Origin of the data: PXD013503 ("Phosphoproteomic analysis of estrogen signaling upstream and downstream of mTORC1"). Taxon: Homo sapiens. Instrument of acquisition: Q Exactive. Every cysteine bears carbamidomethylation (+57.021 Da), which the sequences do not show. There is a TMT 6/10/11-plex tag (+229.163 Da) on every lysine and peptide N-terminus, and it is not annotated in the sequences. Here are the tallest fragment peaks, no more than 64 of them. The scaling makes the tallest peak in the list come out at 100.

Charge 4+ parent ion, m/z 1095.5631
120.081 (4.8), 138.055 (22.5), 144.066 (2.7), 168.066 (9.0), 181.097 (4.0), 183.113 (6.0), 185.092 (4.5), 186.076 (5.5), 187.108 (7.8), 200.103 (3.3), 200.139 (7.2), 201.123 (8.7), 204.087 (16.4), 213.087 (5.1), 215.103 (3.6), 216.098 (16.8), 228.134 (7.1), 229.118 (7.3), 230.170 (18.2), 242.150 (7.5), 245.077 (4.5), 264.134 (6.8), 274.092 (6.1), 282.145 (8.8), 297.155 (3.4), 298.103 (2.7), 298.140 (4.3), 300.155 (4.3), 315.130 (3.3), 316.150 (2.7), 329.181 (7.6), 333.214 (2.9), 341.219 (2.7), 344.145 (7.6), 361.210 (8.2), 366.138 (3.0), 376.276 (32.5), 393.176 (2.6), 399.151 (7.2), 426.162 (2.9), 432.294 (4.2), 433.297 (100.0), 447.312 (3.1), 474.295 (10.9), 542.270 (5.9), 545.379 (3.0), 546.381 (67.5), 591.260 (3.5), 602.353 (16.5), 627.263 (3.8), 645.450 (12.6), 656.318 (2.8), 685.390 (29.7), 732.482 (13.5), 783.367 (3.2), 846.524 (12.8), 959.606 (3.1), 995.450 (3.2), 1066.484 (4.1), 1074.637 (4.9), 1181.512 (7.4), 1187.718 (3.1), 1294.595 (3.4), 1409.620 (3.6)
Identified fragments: 183.113 internal VT-H2O, 185.092 internal PD-CO, 187.108 internal SV, 200.103 internal QA, 200.139 internal NI-CO, 201.123 internal VT, 213.087 internal PD, 215.103 internal DV, 216.098 internal TN, 228.134 internal NI, 229.118 internal DL, 230.170 cleaved tag, 242.150 internal IQ, 245.077 internal DE, 298.140 internal DVT-H2O, 300.155 internal ADL, 315.130 internal QAD, 316.150 internal DVT, 329.181 internal TNI, 333.214 a1, 341.219 internal NII, 344.145 internal DLD, 361.210 b1, 376.276 y1, 399.151 internal PDAD, 433.297 y2, 474.295 b2, 546.381 y3, 602.353 b3, 627.263 internal PDADLD, 645.450 y4, 685.390 b4-H3PO4, 732.482 y5, 783.367 b4, 846.524 y6, 959.606 y7, 995.450 b6, 1066.484 b7, 1074.637 y8, 1181.512 b8, 1187.718 y9, 1294.595 b9, 1409.620 b10
Match: MIQT[Phospho]PDADLDVTNIIQADEPTTLTTNALDLNSVLGK 99%
Chemical formula: C180[13C]8H315N44[15N]2O68PS | Monoisotopic mass: 4378.2272 Da | Precursor mass error: -0.9 ppm | Measured neutral mass: 4378.223 Da